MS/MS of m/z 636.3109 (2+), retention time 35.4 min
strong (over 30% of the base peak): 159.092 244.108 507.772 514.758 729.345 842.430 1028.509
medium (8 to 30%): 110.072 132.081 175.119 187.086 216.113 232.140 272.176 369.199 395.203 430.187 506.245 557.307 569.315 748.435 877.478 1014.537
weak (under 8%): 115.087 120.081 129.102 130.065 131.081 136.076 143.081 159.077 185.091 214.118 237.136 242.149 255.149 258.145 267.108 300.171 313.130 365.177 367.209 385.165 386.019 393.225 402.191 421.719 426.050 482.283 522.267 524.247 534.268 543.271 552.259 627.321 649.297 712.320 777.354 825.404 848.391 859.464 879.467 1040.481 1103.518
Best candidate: GWWLC[Carbamidomethyl]SLHGR (high, 99%)
Modifications: carbamidomethylation on C5
Monoisotopic mass: 1270.6029 Da
Mass error: +3.4 ppm
Explained intensity: 68%
Measured neutral mass: 1270.607 Da
Order not fixed by the main ion series: G1-W2
Fragment assignments: Imm-H 110.072; Imm-W 159.092; y1+ 175.119; a2+ 216.113; y2+ 232.140; b2+ 244.108; internal WL-CO 272.176; internal WL 300.171; y6++ 365.177; y3+ 369.199; internal SLHG 395.203; a3+ 402.191; y7++ 421.719; b3+ 430.187; y4+ 482.283; y8-NH3++ 506.245; y8++ 514.758; b4+ 543.271; y5+ 569.315; y6-NH3+ 712.320; y6+ 729.345; y7-NH3+ 825.404; y7+ 842.430; y8+ 1028.509; b8+ 1040.481

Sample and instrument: Biological source: Homo sapiens. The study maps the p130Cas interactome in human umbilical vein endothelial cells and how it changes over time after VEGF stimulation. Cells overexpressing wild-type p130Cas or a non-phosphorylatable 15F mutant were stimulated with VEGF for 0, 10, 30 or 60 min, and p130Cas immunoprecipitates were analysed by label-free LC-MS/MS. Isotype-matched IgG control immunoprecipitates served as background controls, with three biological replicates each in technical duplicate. Conditions of this sample: strain: HUVEC; material: endothelial cell lysate immunoprecipitate; treatment: VEGF; time: 60 min; method: nanoLC-MS/MS Q Exactive, label-free DDA. The fragments were produced by HCD.